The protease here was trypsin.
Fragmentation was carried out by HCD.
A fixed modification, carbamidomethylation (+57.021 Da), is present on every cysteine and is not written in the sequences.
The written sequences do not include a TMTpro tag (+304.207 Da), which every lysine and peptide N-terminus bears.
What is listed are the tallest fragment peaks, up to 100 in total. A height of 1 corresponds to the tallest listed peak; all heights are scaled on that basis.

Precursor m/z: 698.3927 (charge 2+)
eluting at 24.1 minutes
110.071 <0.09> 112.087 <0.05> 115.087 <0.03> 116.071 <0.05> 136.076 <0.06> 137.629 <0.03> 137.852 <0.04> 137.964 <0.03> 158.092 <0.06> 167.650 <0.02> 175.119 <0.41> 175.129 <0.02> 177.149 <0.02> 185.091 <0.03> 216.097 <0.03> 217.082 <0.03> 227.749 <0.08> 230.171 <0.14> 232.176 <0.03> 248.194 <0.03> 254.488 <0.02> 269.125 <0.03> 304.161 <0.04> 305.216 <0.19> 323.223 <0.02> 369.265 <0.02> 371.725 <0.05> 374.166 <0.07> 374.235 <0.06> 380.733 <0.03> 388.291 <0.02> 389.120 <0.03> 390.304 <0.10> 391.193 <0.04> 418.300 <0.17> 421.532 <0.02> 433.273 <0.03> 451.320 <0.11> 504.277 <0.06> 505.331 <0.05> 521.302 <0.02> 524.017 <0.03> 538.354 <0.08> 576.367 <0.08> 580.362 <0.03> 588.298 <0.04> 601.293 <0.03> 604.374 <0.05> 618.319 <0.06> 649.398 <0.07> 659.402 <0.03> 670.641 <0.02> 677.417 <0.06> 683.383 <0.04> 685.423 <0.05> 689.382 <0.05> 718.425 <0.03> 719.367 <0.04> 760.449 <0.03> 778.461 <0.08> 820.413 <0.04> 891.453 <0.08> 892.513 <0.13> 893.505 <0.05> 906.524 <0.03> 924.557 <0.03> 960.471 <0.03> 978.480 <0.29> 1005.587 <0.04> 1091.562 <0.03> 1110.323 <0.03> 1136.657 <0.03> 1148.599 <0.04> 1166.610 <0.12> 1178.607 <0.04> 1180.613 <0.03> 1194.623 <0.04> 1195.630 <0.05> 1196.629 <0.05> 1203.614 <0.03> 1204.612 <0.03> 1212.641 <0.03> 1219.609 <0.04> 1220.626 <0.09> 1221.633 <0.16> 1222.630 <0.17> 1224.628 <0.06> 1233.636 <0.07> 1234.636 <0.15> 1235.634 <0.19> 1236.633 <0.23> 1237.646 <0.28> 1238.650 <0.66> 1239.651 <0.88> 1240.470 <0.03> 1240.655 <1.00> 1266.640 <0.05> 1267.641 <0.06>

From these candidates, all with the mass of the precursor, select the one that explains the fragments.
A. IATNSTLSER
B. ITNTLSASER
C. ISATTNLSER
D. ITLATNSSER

C fits best.

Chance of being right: 0.99
Marked peaks:
112.087 → imm(R-NH3)
158.092 → y(1)-NH3
175.119 → y(1)
304.161 → y(2)
305.216 → whole tag
374.166 → y(3)-NH3
390.304 → a(1)
391.193 → y(3)
418.300 → b(1)
504.277 → y(4)
505.331 → b(2)
576.367 → b(3)
601.293 → y(5)-NH3
618.319 → y(5)
659.402 → b(4)-H2O
677.417 → b(4)
689.382 → precursor-H2O²⁺
719.367 → y(6)
760.449 → b(5)-H2O
778.461 → b(5)
820.413 → y(7)
891.453 → y(8)
960.471 → y(9)-H2O
978.480 → y(9)
1005.587 → b(7)